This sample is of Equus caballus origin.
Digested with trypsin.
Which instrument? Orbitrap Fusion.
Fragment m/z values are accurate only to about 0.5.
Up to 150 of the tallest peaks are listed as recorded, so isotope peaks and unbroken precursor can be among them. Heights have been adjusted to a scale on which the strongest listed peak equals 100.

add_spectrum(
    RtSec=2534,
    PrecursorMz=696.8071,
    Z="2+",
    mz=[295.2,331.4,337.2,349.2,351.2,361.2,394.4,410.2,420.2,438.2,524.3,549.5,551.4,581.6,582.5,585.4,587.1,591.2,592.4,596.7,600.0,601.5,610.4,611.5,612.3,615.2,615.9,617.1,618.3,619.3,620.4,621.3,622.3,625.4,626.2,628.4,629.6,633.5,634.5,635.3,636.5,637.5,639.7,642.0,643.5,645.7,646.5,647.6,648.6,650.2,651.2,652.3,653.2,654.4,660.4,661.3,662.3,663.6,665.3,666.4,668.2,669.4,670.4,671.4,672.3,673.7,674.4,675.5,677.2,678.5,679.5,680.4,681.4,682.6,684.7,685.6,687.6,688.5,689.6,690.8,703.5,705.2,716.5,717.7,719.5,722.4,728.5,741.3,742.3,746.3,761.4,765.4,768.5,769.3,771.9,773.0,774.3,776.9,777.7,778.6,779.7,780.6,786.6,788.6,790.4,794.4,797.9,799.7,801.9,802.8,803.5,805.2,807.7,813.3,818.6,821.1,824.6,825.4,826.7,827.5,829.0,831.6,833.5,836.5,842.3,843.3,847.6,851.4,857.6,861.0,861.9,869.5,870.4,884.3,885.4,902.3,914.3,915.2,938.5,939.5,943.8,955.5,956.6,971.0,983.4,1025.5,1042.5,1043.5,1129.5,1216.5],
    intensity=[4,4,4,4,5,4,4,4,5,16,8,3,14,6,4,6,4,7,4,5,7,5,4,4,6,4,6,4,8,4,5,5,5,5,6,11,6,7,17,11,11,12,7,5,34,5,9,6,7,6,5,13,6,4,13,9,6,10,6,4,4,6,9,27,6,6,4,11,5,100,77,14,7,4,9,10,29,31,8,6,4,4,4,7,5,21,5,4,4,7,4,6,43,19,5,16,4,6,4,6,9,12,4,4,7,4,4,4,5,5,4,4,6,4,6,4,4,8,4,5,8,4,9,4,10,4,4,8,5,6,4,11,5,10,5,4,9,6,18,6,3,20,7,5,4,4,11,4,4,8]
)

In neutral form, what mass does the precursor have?
Result 1391.600 Da; calc: (m/z − 1.00728) × 2.

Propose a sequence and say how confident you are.
FFDNFGNLSSSSA
Estimated confidence: firm

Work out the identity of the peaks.
- b2+, 295.2
- y4+, 351.2
- b3+, 410.2
- y5-H2O+, 420.2
- y5+, 438.2
- b4+, 524.3
- y6+, 551.4
- y7+, 665.3
- b5+, 671.4
- b5+ M+1, 672.3
- y8+, 722.4
- b7-NH3+, 825.4
- b7+, 842.3
- b7+ M+1, 843.3
- y9+, 869.5
- y9+ M+1, 870.4
- b8-NH3+, 938.5
- b8-NH3+ M+1, 939.5
- b8+, 955.5
- b8+ M+1, 956.6
- b9-NH3+, 1025.5
- b9+, 1042.5
- b9+ M+1, 1043.5
- b10+, 1129.5
- b11+, 1216.5

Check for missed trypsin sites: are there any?
Zero.

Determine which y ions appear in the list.
y4, y5, y6, y7, y8 and y9.